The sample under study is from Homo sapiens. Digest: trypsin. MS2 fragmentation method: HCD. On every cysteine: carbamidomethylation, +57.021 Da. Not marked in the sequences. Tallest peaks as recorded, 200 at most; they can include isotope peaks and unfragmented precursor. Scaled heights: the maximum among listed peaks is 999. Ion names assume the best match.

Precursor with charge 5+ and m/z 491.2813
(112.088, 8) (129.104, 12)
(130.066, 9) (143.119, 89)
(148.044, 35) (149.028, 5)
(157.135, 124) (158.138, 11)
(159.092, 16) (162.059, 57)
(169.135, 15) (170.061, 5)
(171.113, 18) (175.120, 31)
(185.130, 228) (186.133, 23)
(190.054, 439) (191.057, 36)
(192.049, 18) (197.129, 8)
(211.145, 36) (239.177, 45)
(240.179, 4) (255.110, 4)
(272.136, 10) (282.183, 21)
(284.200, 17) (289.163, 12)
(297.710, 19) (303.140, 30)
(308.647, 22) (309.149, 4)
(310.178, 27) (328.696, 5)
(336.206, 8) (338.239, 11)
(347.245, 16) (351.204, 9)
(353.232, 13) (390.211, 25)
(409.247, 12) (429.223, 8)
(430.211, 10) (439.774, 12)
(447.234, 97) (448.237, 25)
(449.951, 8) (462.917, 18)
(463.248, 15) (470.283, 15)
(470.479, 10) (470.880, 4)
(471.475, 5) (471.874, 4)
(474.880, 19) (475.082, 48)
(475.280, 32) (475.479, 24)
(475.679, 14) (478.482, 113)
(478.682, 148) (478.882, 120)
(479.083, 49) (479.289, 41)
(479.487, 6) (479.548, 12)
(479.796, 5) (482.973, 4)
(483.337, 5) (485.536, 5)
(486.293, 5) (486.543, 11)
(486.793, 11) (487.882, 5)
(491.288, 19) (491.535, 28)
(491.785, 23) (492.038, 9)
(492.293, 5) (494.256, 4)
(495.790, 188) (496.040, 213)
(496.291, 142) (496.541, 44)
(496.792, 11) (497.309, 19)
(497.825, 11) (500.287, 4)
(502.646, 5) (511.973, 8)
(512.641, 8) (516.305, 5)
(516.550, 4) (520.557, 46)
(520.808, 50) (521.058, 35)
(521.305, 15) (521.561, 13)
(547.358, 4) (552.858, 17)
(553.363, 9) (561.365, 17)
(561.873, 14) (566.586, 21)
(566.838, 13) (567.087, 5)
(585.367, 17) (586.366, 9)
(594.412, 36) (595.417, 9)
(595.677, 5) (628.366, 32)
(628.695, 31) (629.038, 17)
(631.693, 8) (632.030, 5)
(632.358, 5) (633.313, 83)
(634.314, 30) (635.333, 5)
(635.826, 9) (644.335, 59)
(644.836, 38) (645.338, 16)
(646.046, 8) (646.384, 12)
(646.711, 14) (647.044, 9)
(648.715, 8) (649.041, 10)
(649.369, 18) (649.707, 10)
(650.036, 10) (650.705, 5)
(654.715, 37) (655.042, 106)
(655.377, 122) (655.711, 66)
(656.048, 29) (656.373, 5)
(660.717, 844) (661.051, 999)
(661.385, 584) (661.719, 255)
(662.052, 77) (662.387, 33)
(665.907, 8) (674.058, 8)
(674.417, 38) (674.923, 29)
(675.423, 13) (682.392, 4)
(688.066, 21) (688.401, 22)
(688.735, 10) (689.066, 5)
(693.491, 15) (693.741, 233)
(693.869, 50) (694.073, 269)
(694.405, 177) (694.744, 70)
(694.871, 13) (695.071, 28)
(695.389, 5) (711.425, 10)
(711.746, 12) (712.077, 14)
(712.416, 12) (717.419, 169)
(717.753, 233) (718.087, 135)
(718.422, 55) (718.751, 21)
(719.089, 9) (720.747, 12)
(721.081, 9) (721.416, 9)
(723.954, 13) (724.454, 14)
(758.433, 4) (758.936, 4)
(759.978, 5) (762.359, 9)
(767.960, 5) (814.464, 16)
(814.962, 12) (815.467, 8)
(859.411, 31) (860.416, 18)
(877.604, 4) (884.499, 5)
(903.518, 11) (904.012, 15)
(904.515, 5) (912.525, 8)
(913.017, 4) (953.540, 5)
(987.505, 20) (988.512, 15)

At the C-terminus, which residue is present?
Arginine, symbol R.

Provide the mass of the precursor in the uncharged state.
Neutral mass: 2451.370 Da; formula: (m/z − 1.00728) × 5.

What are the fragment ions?
175.120 -> y1 +R, 289.163 -> y2 +N, 390.211 -> y3 +T, 447.234 -> y4 +G, 633.313 -> y5 +W, 762.359 -> y6 +E, 859.411 -> y7 +P, 430.211 -> y7^2, 987.505 -> y8 +K, 494.256 -> y8^2, 644.335 -> y11^2 +GSR, 693.869 -> y12^2 +V, 462.917 -> y12^3, 814.464 -> y14^2 +LK, 628.366 -> y16^3 +VR, 660.717 -> y17^3 +P, 693.741 -> y18^3 +V, 717.419 -> y19^3 +A, 190.054 -> b1 +[+42.0106]-M[+15.9949], 303.140 -> b2 +L, 272.136 -> y2-NH3, 429.223 -> y4-H2O, 308.647 -> y5-NH3^2, 635.333 -> y11-H2O^2, 635.826 -> y11-NH3^2, 310.178 -> b3-CH4SO, 409.247 -> b4-CH4SO, 646.384 -> b12-H2O^2, 162.059 -> a1, 478.482 -> precursor-CH4SO^5, 143.119 -> int AV-CO, 157.135 -> int LA-CO, 169.135 -> int VP-CO, 171.113 -> int AV, 185.130 -> int LA, 197.129 -> int VP, 284.200 -> int LAV, 353.232 -> int PVR, 594.412 -> int PVRLK, 112.088 -> immonium R-NH3, 159.092 -> immonium W, 158.138 -> int LA-CO iso1, 186.133 -> int LA iso1, 191.057 -> b1 iso1, 309.149 -> y5-NH3^2 iso1, 448.237 -> y4 iso1, 463.248 -> y12^3 iso1, 478.682 -> precursor-CH4SO^5 iso1, 478.882 -> precursor-CH4SO^5 iso2, 479.083 -> precursor-CH4SO^5 iso3, 595.417 -> int PVRLK iso1, 628.695 -> y16^3 iso1, 634.314 -> y5 iso1, 644.836 -> y11^2 iso1, 645.338 -> y11^2 iso2, 661.051 -> y17^3 iso1, 661.385 -> y17^3 iso2, 661.719 -> y17^3 iso3, 694.073 -> y18^3 iso1, 694.405 -> y18^3 iso2, 694.744 -> y18^3 iso3, 717.753 -> y19^3 iso1, 718.087 -> y19^3 iso2, 718.422 -> y19^3 iso3, 814.962 -> y14^2 iso1, 815.467 -> y14^2 iso2, 860.416 -> y7 iso1, 988.512 -> y8 iso1

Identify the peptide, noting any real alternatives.
[+42.0106]-M[+15.9949]LAVPVRLKVGSRKPEWGTNR
Match probability: 0.99